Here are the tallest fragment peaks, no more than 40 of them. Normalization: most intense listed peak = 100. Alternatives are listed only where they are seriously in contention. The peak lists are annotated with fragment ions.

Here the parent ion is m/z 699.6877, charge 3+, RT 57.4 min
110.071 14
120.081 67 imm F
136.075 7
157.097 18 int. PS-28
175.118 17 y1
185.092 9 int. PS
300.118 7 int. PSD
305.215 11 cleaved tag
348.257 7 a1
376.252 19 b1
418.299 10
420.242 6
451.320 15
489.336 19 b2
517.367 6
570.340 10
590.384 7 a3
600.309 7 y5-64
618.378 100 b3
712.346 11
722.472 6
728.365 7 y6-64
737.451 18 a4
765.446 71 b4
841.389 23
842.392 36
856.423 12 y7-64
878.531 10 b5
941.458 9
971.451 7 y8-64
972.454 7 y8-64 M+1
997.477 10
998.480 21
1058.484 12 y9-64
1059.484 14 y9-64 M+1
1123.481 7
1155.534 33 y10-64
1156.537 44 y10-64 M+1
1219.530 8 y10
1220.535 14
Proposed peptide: [TMTpro]-ALEFIPSDQQNEM[Oxidation]VR [90%]
Mods: a TMTpro tag on the N-terminus and oxidation on M13
Cleavages seen: 6 of 14
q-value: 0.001
Protein match: Pumilio homolog 1 (PUM1, Q14671)
Residues: 941-955
Organism: Homo sapiens
Observed mass: 2096.041 Da

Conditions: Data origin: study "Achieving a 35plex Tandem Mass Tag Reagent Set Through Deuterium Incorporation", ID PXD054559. This one is from Homo sapiens. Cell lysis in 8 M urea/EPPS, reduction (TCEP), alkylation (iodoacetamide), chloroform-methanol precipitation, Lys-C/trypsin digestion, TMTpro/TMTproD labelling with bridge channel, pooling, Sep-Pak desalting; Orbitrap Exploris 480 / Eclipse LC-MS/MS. Recorded for this sample: material: cells. Cleavage enzyme: trypsin. The fragments were produced by HCD.